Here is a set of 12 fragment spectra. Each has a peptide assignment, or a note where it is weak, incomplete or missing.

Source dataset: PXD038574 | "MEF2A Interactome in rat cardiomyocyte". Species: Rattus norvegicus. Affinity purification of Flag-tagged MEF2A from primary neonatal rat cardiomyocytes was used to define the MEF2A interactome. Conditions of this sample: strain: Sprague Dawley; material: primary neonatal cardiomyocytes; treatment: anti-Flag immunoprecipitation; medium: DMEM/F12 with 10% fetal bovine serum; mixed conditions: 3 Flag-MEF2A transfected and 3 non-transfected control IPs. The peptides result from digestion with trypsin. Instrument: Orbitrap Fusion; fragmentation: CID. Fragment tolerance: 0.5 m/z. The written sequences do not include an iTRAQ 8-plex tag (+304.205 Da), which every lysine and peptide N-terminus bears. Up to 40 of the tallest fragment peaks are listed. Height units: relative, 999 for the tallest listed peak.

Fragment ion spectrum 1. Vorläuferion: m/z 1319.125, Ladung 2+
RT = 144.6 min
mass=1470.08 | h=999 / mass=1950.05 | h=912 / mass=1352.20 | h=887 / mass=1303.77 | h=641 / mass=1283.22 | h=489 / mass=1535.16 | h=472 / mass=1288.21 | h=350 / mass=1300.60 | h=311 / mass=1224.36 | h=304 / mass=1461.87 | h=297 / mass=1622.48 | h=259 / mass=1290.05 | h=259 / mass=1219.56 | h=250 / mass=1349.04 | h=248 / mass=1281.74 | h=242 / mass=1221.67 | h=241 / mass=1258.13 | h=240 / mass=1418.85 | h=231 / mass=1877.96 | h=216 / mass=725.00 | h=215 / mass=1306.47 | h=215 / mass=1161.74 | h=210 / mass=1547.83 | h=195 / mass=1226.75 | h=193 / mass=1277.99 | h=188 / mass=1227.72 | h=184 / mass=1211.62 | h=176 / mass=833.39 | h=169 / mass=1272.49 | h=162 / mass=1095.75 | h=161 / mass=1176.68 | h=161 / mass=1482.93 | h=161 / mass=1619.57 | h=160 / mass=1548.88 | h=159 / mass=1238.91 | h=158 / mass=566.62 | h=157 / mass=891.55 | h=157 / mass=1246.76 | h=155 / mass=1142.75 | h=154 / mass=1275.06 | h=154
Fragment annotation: 1219.56 is y10, 1461.87 is y12 +LE, 1176.68 is b7, 1290.05 is b8 +L, 1418.85 is b9 +E, 1547.83 is b10 +E, 891.55 is a5, 1548.88 is b10 isotope
Proposed peptide: MQQNIQELEEQLEEEESAR
Estimated probability: 60%
Close rivals: anything else (40%)

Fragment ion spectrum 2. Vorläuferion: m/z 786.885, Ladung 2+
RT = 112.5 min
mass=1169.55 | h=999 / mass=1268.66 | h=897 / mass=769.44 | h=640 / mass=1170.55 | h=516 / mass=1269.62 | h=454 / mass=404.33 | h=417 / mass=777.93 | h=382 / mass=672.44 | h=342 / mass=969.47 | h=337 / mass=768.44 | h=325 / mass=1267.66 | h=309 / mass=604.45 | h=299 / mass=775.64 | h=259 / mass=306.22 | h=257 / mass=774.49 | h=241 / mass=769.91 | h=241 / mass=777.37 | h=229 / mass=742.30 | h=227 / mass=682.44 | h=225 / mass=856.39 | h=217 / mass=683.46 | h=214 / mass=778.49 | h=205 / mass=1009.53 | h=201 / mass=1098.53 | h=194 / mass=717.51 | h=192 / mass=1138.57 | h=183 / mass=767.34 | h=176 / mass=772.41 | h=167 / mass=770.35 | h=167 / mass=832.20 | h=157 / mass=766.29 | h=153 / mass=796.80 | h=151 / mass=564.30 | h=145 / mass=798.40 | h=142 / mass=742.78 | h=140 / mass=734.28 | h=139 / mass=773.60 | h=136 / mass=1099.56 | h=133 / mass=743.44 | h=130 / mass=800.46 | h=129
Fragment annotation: 306.22 is y2 +MR, 564.30 is y4 +EE, 856.39 is y6 +YE, 969.47 is y7 +L, 1098.53 is y8 +E, 1169.55 is y9 +A, 404.33 is b1 +V, 604.45 is b3 +AE, 717.51 is b4 +L, 1009.53 is b6 +YE, 1138.57 is b7 +E, 1267.66 is b8 +E, 777.93 is prec-18(2+), 1099.56 is y8 isotope, 1170.55 is y9 isotope
Proposed peptide: VAELYEEEMR
Estimated probability: 99%
Explained intensity: 43% | Protein: Desmin (Des, P48675) | Position in protein: 150-159

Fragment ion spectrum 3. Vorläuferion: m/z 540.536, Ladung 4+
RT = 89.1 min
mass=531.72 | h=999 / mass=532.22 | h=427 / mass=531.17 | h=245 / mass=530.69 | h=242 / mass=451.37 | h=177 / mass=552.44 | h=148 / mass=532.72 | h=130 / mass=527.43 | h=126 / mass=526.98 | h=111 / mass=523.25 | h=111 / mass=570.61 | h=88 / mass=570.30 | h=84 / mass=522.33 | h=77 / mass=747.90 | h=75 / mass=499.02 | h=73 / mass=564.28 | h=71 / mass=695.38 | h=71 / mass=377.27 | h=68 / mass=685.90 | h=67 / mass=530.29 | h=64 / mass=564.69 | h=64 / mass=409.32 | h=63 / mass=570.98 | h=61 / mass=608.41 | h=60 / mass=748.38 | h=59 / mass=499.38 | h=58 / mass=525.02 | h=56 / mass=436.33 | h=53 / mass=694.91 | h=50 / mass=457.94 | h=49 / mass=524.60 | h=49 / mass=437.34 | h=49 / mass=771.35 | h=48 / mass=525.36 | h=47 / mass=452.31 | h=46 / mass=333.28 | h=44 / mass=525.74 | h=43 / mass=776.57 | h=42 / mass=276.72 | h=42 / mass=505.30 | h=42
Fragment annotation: 451.37 is y1 +K, 552.44 is y2 +T, 694.91 is y10(2+), 776.57 is y11(2+) +Y, 608.41 is b3 +DST, 771.35 is b4 +Y, 452.31 is y1 isotope
Proposed peptide: DSTYSM(ox)SSTLTLTK
Estimated probability: 90%
Explained intensity: 13%

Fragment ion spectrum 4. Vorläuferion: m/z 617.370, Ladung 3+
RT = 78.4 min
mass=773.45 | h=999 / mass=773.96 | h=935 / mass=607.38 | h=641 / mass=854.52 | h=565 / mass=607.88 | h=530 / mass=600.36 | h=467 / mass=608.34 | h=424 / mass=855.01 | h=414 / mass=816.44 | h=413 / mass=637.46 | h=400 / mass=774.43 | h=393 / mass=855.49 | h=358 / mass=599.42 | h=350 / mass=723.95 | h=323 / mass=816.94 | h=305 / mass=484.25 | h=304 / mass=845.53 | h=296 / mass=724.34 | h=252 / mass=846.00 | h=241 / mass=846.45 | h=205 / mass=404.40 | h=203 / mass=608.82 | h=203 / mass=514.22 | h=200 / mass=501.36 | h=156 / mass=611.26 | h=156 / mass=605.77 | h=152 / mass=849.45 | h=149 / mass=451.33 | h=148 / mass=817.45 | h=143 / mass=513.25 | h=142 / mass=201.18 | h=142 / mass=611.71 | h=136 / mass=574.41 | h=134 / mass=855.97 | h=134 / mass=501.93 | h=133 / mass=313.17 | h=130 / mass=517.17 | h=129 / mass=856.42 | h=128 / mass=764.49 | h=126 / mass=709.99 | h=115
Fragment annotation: 451.33 is y1 +K, 637.46 is y3 +GE, 849.45 is y5 +PD, 723.95 is y10(2+), 404.40 is b1 +V, 845.53 is b5, 607.38 is b8(2+) +RPD, 501.36 is b6(2+) or b2-17, 611.71 is prec-18(3+)
Proposed peptide: VNTLIRPDGEK
Estimated probability: 95%
Explained intensity: 21%

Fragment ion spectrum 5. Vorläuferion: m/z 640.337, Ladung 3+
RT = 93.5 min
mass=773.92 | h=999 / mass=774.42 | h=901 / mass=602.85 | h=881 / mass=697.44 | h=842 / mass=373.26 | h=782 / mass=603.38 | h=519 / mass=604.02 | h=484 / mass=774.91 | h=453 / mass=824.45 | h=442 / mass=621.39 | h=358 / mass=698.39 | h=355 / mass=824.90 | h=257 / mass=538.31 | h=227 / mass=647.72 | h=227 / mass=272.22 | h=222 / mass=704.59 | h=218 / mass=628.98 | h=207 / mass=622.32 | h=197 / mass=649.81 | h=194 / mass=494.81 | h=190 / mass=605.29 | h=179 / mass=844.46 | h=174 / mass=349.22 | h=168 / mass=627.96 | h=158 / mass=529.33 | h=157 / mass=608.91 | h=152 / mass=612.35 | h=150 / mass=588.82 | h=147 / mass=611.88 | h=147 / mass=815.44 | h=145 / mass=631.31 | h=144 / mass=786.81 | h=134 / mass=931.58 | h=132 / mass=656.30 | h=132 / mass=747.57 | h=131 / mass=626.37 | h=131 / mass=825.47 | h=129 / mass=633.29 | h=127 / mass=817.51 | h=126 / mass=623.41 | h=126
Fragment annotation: 272.22 is y2 +PR, 373.26 is y3 +T, 697.44 is y6 +PNI, 349.22 is y6(2+), 844.46 is y7 +F, 649.81 is y13(2+), 621.39 is b4, 817.51 is b6 +PV, 538.31 is b10(2+), 611.88 is b11(2+) +F, 773.92 is b14(2+) +PNI, 824.45 is b15(2+) +T, 529.33 is b10-18(2+), 602.85 is b11-18(2+), 815.44 is b15-18(2+), 494.81 is y9(2+) or b9(2+), 931.58 is y8 or b8, 698.39 is y6 isotope
Proposed peptide: GSTAPVGGGSFPNITPR
Estimated probability: 90%
Explained intensity: 55%

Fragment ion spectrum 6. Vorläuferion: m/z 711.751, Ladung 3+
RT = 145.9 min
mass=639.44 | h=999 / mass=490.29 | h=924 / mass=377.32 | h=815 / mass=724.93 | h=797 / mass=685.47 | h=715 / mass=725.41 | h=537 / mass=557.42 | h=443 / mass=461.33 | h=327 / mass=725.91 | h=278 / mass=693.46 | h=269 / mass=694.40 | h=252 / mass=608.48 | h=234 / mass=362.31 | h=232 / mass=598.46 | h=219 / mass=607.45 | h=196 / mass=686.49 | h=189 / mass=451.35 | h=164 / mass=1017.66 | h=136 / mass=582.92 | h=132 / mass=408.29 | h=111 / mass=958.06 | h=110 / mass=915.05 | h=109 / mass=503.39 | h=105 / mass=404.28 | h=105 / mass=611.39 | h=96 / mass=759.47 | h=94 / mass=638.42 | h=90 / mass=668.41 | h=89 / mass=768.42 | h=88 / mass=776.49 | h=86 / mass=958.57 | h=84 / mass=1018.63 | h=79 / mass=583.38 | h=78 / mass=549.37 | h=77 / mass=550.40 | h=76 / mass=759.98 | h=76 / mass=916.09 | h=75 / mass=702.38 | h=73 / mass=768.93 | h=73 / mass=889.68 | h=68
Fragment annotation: 451.35 is y1 +K, 598.46 is y2 +F, 685.47 is y3 +S, 404.28 is b1 +V, 503.39 is b2 +V, 776.49 is b5 +SSV, 889.68 is b6 +L, 1017.66 is b7 +Q, 582.92 is b8(2+) +F, 611.39 is b9(2+) +G, 724.93 is b11(2+) +NI, 768.42 is b12(2+) +S, 668.41 is b10(2+) or y3-17, 759.47 is b12-18(2+) or b5-17, 686.49 is y3 isotope, 1018.63 is b7 isotope
Proposed peptide: VVSSVLQFGNISFK
Estimated probability: 90%
Explained intensity: 33%

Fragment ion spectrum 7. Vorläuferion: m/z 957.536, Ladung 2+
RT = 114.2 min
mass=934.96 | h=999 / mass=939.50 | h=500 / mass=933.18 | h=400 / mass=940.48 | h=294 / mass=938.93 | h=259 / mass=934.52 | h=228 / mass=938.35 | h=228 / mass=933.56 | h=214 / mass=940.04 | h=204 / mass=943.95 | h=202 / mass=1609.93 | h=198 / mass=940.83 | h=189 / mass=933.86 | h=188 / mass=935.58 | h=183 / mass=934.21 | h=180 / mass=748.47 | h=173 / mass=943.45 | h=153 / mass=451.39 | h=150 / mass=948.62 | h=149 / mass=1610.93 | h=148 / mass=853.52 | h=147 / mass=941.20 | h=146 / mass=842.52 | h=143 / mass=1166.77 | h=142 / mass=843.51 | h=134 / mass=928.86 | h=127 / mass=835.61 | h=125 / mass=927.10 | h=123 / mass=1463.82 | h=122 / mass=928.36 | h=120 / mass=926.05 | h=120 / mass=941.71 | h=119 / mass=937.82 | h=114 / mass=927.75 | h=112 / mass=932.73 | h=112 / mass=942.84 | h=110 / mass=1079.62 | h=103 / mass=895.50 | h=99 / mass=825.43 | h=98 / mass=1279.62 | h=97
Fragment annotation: 451.39 is y1 +K, 835.61 is y5, 1166.77 is y8 +FAI, 748.47 is b4, 895.50 is b5 +F, 1079.62 is b7 +AI, 1279.62 is b9 +EA, 1463.82 is b11 +LA
Proposed peptide: EQADFAIEALAK
Estimated probability: 85%
Close rivals: EQADFALEALAK (5%)
Explained intensity: 13%

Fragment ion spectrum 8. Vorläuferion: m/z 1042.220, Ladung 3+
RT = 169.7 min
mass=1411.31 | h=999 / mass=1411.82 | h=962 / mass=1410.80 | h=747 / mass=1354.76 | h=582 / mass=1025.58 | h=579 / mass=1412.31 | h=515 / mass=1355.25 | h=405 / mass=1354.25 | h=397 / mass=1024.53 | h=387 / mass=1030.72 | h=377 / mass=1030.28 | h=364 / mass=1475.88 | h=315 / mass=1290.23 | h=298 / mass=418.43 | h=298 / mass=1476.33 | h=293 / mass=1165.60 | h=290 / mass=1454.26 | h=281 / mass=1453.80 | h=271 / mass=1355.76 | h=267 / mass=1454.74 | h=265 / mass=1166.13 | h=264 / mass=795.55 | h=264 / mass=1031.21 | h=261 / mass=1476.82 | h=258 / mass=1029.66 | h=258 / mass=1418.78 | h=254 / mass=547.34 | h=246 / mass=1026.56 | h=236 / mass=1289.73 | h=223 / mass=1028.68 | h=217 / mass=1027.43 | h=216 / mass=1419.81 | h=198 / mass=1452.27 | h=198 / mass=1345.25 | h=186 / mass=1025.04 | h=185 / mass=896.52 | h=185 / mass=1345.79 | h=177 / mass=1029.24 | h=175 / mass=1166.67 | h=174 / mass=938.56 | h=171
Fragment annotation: 896.52 is y7, 1025.58 is y8 +E, 1165.60 is y16(2+), 1289.73 is y18(2+) +FT, 1354.25 is y19(2+) +E, 418.43 is b1 +I, 547.34 is b2 +E, 795.55 is b4 +FT, 1475.88 is b19(2+), 1026.56 is y8 isotope
Proposed peptide: IEFTPEQIEEFKEAFQLFDR
Estimated probability: 90%
Explained intensity: 23% | Protein: Myosin light chain 3 (Myl3, P16409) | Position in protein: 49-68

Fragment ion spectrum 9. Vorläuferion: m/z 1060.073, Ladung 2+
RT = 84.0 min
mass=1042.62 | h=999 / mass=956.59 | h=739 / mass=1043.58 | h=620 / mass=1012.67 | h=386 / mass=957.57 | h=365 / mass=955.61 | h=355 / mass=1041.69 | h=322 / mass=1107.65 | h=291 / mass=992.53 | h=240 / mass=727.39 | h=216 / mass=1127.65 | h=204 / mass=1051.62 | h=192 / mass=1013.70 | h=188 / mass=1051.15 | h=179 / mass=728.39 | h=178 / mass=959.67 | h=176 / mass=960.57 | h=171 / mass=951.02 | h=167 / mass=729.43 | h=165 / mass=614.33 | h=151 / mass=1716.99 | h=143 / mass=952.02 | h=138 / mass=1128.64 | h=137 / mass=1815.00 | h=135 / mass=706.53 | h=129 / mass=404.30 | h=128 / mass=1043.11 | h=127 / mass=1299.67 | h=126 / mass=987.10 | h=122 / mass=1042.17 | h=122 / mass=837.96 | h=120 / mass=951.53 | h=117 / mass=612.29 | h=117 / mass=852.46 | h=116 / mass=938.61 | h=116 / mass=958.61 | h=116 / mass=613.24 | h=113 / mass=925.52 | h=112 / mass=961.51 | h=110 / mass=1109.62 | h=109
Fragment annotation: 1012.67 is y5, 1127.65 is y6 +D, 1299.67 is y8 +GD, 404.30 is b1 +V, 992.53 is b7, 1107.65 is b8 +D, 1109.62 is y6-18, 1051.15 is prec-18(2+), 1013.70 is y5 isotope, 1128.64 is y6 isotope
Proposed peptide: VSISEGDDKIEYR
Estimated probability: 90%
Explained intensity: 23% | Protein: rRNA 2'-O-methyltransferase fibrillarin (Fbl, P22509) | Position in protein: 129-141

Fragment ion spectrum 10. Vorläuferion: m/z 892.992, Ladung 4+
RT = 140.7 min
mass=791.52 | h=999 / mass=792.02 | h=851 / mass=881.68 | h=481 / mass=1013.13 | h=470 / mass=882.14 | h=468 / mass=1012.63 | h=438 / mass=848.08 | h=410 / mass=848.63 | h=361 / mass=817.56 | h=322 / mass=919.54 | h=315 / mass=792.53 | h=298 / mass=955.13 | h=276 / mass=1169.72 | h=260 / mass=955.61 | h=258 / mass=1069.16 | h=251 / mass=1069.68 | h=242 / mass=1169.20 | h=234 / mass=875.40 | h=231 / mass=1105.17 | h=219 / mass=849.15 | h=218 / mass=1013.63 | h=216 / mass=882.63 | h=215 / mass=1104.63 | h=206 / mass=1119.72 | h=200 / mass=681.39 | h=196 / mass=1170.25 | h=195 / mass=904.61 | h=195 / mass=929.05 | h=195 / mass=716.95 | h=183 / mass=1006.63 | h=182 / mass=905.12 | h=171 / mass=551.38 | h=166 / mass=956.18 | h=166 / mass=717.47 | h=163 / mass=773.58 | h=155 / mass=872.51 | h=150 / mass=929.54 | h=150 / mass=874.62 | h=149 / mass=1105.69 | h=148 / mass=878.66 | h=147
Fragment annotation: 817.56 is y4, 791.52 is y11(2+), 848.08 is y12(2+) +L, 904.61 is y13(2+) +I, 955.13 is y14(2+) +T, 1012.63 is y15(2+) +D, 1069.16 is y16(2+) +L, 1104.63 is y17(2+) +A, 1169.20 is y18(2+) +E, 919.54 is b7, 1006.63 is b8 +S, 1119.72 is b9 +L, 881.68 is b15(2+), 872.51 is b15-18(2+), 929.05 is b16-18(2+)
Proposed peptide: EGNASGVSLLEALDTILPPTRPTDKPLR
Estimated probability: 90%
Explained intensity: 44%

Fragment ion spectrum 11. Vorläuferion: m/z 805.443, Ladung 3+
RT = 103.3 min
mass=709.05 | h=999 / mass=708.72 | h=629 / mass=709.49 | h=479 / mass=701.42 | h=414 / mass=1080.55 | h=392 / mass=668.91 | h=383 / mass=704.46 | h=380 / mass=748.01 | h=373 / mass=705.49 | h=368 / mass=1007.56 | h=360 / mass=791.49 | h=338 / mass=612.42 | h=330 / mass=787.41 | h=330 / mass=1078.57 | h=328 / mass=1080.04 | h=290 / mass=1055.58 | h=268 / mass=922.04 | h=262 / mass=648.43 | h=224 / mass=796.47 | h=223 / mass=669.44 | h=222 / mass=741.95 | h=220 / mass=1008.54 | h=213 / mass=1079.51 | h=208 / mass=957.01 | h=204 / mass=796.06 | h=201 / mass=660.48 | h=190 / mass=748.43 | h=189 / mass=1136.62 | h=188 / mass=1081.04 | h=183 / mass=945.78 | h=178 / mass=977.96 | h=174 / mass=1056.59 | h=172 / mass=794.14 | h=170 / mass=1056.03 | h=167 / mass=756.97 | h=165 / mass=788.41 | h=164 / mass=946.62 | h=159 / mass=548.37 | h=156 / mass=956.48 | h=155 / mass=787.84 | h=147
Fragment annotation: 791.49 is y7, 1007.56 is y9 +SE, 1078.57 is y10 +A, 548.37 is b4(2+), 612.42 is b5(2+) +Q, 668.91 is b6(2+) +L, 704.46 is b7(2+) +A, 748.01 is b8(2+) +S, 977.96 is b12(2+), 660.48 is y6 or y12(2+), 1008.54 is y9 isotope, 1079.51 is y10 isotope
Proposed peptide: KTQEQLASEMAELTAR
Estimated probability: 99%
Explained intensity: 31% | Protein: Moesin (Msn, O35763) | Position in protein: 412-427

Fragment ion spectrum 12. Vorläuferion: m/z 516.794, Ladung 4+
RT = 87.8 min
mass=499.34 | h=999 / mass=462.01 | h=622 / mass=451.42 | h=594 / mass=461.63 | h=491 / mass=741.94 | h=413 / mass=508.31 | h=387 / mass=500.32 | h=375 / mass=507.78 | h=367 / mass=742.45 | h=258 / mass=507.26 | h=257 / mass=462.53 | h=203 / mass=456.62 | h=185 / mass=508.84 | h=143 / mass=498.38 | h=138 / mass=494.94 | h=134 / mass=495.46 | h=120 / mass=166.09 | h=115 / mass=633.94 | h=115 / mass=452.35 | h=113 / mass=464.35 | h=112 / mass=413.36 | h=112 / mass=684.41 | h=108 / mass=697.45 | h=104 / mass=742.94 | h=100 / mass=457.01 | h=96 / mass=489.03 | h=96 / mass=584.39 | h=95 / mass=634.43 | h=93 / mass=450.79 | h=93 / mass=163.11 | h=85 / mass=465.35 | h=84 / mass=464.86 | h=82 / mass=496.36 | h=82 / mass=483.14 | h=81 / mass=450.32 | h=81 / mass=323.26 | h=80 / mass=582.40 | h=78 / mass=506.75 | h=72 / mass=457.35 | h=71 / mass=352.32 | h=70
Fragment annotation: 451.42 is y1 +K, 582.40 is y2 +M, 697.45 is y3 +D, 507.26 is y11(3+), 584.39 is b8(2+), 633.94 is b9(2+) +V, 684.41 is b10(2+) +T, 741.94 is b11(2+) +D, 452.35 is y1 isotope
Proposed peptide: QIATLHAQVTDMK
Estimated probability: 98%
Explained intensity: 24% | Protein: Myosin-9 (Myh9, Q62812) | Position in protein: 1359-1371